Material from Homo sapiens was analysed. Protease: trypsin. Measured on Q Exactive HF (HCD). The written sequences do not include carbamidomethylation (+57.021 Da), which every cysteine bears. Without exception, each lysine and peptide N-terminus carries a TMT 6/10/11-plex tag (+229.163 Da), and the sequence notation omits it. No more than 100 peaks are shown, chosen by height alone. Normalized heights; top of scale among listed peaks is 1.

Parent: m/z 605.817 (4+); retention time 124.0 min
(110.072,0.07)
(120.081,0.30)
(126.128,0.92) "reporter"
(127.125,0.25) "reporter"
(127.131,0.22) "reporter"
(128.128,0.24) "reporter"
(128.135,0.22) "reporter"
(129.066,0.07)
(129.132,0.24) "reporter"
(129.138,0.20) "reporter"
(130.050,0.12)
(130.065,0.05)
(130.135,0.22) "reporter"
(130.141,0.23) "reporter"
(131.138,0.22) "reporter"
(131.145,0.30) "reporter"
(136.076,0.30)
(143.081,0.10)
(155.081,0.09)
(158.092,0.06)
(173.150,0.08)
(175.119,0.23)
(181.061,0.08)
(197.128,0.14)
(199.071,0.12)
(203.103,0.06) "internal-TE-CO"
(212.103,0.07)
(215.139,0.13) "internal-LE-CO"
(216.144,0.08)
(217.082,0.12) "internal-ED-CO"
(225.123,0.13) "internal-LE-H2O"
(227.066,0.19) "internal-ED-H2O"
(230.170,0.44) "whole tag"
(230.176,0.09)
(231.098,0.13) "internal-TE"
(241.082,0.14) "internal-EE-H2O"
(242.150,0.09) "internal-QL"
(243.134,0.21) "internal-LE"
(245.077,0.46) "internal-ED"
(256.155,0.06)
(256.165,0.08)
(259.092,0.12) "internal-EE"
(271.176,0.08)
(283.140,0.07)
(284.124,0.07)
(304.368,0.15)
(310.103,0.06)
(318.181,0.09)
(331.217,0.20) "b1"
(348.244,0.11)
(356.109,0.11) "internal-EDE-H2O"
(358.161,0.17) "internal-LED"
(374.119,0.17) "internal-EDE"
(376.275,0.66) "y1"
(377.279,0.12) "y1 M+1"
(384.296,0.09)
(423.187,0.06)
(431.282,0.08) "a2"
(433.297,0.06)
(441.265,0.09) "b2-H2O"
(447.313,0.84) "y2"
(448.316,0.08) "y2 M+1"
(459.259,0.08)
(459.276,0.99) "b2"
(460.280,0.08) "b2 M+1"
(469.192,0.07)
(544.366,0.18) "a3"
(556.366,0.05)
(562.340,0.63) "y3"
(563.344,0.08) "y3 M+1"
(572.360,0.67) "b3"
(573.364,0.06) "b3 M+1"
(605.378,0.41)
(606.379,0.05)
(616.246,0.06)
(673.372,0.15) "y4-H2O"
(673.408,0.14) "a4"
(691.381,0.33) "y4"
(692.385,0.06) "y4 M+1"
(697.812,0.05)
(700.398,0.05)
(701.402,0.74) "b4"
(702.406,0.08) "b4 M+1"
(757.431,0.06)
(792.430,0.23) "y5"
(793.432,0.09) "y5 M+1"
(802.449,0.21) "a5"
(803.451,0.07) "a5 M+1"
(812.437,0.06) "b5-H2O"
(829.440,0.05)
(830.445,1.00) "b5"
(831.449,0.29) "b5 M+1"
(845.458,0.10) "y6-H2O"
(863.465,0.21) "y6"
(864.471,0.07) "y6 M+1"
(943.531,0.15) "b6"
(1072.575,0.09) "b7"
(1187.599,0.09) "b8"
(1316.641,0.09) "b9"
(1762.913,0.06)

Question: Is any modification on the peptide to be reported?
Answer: None.

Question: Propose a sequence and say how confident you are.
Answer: TQLEELEDELQATEDAK - firm, 99%